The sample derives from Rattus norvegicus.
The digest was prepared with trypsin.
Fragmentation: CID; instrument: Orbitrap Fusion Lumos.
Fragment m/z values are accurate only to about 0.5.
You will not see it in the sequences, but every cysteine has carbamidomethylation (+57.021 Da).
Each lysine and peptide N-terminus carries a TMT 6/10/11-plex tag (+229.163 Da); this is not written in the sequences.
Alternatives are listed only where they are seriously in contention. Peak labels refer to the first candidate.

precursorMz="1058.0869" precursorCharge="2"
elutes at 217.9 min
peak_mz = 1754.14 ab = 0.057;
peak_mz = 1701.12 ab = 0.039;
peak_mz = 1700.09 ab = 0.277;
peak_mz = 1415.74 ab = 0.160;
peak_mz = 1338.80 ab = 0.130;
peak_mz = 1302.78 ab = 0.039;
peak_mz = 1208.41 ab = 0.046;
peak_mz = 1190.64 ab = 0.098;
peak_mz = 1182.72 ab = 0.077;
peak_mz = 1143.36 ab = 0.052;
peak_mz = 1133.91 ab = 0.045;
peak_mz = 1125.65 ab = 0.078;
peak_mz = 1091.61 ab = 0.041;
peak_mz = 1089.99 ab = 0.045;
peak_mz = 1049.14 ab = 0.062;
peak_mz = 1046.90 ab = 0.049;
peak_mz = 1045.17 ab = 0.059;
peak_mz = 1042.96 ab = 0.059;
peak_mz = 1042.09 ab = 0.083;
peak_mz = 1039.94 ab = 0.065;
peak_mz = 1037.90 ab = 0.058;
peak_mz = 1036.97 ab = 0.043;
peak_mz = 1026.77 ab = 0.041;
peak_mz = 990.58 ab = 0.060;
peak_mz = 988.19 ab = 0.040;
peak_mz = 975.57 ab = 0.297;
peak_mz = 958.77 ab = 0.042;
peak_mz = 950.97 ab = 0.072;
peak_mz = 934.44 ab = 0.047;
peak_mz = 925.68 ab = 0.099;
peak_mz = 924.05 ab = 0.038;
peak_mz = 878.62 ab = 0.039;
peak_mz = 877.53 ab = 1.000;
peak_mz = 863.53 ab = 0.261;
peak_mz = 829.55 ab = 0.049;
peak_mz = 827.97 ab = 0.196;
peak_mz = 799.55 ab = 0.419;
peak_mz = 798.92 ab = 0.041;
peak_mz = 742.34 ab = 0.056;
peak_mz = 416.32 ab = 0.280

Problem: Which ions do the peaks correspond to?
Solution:
b13²⁺ 877.53
b11²⁺ 799.55
b15²⁺ 975.57
b2 416.32
y14 1700.09
b12²⁺ 827.97
y11-NH3 1415.74
b7 925.68
y9 1190.64
b9 1125.65
precursor-H2O²⁺ 1049.14
y7 990.58
b13 1754.14
y14 13C 1701.12
y10-NH3 1302.78

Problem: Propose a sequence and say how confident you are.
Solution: ADPLGLEAEKDGVPVF
Probability: 99%

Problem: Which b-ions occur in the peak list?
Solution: b2, b7, b9, b11, b12, b13 and b15.

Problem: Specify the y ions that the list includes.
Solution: y7, y9 and y14.

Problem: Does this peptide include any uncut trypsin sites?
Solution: Uncut after K10; total 1.

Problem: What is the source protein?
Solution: Cytosolic 10-formyltetrahydrofolate dehydrogenase (Aldh1l1, P28037), residues 39 to 54; number of other genes with the same peptide: 1.